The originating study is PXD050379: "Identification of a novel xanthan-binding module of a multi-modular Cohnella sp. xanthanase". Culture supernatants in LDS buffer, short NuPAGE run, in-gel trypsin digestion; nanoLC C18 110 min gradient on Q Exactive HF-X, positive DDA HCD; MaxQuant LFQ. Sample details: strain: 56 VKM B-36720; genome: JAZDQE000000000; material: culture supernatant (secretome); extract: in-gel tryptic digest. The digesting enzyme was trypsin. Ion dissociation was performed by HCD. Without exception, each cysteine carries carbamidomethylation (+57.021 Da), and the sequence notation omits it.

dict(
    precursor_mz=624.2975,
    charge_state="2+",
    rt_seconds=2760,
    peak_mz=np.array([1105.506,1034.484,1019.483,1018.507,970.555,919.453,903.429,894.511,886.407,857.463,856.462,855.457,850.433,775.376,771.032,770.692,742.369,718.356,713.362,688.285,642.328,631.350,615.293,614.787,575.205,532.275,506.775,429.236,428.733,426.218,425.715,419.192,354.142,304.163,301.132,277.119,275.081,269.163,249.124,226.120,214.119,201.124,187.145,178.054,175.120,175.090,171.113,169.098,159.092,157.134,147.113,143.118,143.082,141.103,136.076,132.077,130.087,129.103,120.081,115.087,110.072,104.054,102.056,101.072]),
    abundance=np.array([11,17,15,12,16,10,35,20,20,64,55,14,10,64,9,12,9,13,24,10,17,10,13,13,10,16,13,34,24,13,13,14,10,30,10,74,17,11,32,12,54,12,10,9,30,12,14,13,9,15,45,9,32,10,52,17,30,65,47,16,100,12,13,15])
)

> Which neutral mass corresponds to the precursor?
1246.580 Da, found by subtracting 1.00728 from the m/z and multiplying the difference by 2.

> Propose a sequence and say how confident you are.
1) AAAMQGWIDER, high, 99%

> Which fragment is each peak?
y1 at 175.12 | y2 at 304.16 | y3 at 419.19 | y4 at 532.28 | y5 at 718.36 | y6 at 775.38 | y7 at 903.43 | y8 at 1034.48 | y9 at 1105.51 | b2 at 143.08 | b3 at 214.12 | y7-NH3 at 886.41 | a2 at 115.09 | parent-H2O 2+ at 615.29 | imm(Q) at 101.07 | imm(E) at 102.06 | imm(M) at 104.05 | imm(W) at 159.09

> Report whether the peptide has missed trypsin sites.
Missed cleavages: none.

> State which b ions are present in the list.
b2 and b3.

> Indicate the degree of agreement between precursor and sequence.
Using the theoretical m/z of 624.2955, one obtains an error of +3.2 ppm.

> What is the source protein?
Delta-aminolevulinic acid dehydratase (hemB, A0ABT6TFW1, Cohnella hashimotonis), residues 286 to 296.